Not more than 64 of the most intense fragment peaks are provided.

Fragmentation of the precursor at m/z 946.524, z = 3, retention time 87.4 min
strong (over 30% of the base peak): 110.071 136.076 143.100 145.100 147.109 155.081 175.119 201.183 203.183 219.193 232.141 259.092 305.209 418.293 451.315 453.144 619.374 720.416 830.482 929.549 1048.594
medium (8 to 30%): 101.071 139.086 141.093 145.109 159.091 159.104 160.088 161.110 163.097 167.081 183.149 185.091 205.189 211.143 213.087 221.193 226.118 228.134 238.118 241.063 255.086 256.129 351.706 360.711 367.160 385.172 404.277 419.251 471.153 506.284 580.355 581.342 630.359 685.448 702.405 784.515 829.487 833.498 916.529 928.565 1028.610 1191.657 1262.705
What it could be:
- [iTRAQ8plex]-NSITLTNLTPGTEYVVSIVALN[Deamidated]GR: near certain
Molecular formula: C118[13C]7H209N32[15N]O41 | Calculated mass: 2836.5489 Da | Explained intensity: 31% | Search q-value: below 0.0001 | Precursor neutral mass: 2836.550 Da | Order not fixed by the main ion series: T6-N7, L8-T9, P10-E13, S17-I18, V19-N22
Annotated peaks: [(136.076, "imm. Y"), (175.119, "y1"), (232.141, "y2"), (238.118, "TPG-H2O internal"), (256.129, "TPG internal"), (385.172, "PGTE internal"), (419.251, "b1"), (506.284, "b2"), (619.374, "b3"), (630.359, "y6"), (702.405, "b4-H2O"), (720.416, "b4"), (830.482, "y8"), (833.498, "b5"), (916.529, "b6-H2O"), (929.549, "y9"), (1028.610, "y10"), (1048.594, "b7"), (1191.657, "y11"), (1262.705, "b9")]

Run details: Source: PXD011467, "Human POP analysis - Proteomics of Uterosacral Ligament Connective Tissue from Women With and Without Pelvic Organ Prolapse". Organism: Homo sapiens. Recorded for this sample: material: uterosacral ligament connective tissue. Proteins were proteolysed with trypsin. Run on Q Exactive.